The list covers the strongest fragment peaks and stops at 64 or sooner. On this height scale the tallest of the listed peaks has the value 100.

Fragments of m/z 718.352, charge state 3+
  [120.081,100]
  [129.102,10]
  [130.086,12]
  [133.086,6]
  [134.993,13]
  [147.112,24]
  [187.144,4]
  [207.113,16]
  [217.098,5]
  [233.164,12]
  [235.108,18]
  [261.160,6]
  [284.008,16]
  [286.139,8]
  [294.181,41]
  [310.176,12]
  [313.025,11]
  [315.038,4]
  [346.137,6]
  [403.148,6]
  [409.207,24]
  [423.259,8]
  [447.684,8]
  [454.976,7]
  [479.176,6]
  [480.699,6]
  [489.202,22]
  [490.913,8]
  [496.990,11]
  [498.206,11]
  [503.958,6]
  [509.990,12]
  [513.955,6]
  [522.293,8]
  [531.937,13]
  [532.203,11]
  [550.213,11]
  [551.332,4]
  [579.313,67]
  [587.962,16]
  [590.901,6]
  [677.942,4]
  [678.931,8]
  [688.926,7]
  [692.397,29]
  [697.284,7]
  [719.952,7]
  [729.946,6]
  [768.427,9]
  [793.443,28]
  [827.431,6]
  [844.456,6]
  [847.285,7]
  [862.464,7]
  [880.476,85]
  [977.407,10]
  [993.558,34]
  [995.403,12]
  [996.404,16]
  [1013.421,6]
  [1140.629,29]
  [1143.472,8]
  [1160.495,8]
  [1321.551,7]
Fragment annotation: {"120.08": "imm F", "129.10": "y1-18", "130.09": "y1-17", "147.11": "y1", "207.11": "a2", "217.10": "b2-18", "233.16": "internal FI-28", "235.11": "b2", "261.16": "internal FI", "286.14": "internal GID", "294.18": "y2", "346.14": "b3-18", "403.15": "internal SEDA", "409.21": "y3", "479.18": "b4", "522.29": "y4", "532.20": "b5-18", "550.21": "b5", "579.31": "y5", "692.40": "y6", "697.28": "b6", "793.44": "y7", "862.46": "y8-18", "880.48": "y8", "993.56": "y9", "995.40": "b9-18", "1013.42": "b9", "1140.63": "y10", "1143.47": "b10-17", "1160.50": "b10"}
Interpretation: FSEDAFNTTFISTIGIDFK
Est. probability: 99%
Alternatives: nothing close
Modifications: none; Chemical formula: C100H145N21O32; Calculated mass: 2152.0365 Da; From protein: Ras-related protein Rab-8B (RAB8B, Q92930); Species: Homo sapiens; Observed mass: 2152.034 Da; Stretches of unproven order: F1-S2, E3-D4, N7-T9

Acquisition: Taxonomy: Homo sapiens. Protease for the digest: trypsin. Fragmentation: HCD.